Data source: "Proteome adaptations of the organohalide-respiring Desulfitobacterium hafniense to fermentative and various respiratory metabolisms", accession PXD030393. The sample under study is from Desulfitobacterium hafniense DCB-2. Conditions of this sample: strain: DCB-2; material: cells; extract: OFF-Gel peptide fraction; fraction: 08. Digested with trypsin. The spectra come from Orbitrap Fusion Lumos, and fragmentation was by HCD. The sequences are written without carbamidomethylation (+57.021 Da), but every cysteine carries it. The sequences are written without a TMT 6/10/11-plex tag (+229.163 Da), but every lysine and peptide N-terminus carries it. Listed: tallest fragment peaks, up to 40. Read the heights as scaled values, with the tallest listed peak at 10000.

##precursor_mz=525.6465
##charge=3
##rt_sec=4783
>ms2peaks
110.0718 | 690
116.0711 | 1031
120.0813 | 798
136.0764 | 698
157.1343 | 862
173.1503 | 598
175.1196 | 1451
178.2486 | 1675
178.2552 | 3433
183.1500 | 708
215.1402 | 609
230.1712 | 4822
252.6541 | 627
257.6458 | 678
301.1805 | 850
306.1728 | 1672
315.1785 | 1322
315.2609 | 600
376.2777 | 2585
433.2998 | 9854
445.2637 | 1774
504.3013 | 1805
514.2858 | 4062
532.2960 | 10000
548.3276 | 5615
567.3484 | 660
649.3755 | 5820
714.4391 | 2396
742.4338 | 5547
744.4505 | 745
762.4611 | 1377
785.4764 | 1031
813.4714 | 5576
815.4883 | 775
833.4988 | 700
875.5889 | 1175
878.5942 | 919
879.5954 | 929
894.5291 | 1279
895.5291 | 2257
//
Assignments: 376.2777 y1, 433.2998 y2, 548.3276 y3, 649.3755 y4, 762.4611 y5, 833.4988 y6, 445.2637 b2, 532.2960 b3, 742.4338 b5, 813.4714 b6, 744.4505 y5-H2O, 815.4883 y6-H2O, 514.2858 b3-H2O, 504.3013 a3, 714.4391 a5, 785.4764 a6, 215.1402 int(LT), 230.1712 cleaved tag
Putative IDs:
  TNSPIALTDGK, probability 99%
Theoretical neutral mass: 1573.9081 Da; Bonds covered: 8 of 10; Protein: Putative cell wall binding repeat 2-containing protein (Dhaf_4483, B8FWI6); Residues: 258-268; Species: Desulfitobacterium hafniense; Observed mass: 1573.918 Da; Cleavage: one end was not made by the enzyme